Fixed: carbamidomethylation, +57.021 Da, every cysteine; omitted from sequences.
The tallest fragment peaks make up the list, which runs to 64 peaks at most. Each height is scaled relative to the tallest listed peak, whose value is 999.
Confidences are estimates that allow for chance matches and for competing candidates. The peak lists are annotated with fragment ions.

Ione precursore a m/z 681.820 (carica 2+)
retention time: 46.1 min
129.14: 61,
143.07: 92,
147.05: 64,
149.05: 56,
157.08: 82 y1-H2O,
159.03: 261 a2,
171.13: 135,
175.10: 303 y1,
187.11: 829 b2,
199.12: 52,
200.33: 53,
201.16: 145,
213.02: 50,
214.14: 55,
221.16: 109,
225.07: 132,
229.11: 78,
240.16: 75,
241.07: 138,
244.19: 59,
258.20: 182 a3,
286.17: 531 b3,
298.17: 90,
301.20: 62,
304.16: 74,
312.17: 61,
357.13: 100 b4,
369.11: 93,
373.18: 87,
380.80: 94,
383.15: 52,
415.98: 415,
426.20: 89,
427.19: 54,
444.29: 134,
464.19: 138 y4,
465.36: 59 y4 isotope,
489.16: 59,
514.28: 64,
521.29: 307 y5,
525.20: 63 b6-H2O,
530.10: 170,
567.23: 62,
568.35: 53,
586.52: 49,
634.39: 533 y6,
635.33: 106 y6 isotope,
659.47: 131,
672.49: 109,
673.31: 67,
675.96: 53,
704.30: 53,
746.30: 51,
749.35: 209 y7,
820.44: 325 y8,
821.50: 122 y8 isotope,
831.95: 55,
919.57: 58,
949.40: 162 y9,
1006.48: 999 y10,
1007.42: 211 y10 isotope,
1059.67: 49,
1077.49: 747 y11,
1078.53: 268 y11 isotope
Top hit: DAVAGEADLGGTMR (prob. 99%)
Modifications: none | Formula: C54H91N17O22S | Backbone bonds with an ion: 10 of 13 | Stretches of unproven order: D1-A2, G11-M13

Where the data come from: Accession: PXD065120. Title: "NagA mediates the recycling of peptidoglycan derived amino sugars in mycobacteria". Taxon: Mycolicibacterium smegmatis. Recorded for this sample: material: whole cells; medium: Middlebrook 7H9; time: mid-exponential phase (OD600 0.8); genotype: wild type. Proteins were proteolysed with trypsin. Source instrument: Orbitrap Fusion. Fragments were measured at unit resolution, so match them within 0.5 m/z.